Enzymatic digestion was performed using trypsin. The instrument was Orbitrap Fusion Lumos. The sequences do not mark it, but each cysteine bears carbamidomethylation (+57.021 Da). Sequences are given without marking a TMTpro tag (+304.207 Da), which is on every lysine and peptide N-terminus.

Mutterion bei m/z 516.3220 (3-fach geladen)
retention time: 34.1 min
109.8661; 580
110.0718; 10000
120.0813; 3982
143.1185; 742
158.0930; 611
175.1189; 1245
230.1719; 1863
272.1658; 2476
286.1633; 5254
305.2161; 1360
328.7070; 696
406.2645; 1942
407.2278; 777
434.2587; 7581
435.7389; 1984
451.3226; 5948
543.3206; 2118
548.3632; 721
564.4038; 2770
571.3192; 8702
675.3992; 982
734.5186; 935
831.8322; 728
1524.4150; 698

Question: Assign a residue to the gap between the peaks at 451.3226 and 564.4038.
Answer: The step is 113.0812; leucine or isoleucine (L/I) has residue mass 113.0841 and matches it.

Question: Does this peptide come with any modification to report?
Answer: The answer is no.

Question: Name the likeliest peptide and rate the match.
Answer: EHIEGLLK (near certain, 99%)

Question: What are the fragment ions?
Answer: imm. H (110.0718) | b2 (571.3192) | b1 (434.2587) | y1 (451.3226) | b2²⁺ (286.1633) | y2 (564.4038) | a2 (543.3206) | b5²⁺ (435.7389) | a1 (406.2645) | cleaved tag (305.2161) | y4 (734.5186) | b4²⁺ (407.2278)